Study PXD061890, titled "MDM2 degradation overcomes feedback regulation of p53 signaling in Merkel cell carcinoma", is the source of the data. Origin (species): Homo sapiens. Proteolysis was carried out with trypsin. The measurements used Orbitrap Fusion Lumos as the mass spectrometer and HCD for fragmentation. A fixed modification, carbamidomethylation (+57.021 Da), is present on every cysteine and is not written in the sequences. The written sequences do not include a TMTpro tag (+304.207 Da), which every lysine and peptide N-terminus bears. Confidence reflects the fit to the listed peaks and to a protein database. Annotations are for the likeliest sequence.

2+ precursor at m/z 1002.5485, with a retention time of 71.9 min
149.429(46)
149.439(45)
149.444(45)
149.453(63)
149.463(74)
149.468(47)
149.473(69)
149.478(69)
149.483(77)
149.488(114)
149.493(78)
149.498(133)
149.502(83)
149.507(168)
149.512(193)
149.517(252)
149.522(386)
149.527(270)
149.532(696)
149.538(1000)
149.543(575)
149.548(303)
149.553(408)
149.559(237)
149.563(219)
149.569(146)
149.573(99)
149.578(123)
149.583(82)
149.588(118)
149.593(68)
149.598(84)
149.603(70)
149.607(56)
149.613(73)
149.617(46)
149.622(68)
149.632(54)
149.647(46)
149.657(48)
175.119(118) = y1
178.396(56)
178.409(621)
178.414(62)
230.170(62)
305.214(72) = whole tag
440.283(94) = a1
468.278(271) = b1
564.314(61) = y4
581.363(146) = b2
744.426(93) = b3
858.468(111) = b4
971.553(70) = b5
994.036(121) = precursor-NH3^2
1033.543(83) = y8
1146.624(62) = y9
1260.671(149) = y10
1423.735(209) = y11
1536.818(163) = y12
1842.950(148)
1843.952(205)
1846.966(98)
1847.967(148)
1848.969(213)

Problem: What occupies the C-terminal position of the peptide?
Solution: That is arginine (R).

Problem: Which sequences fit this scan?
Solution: YLYNLNNQIFIER
Chance of being right: 0.99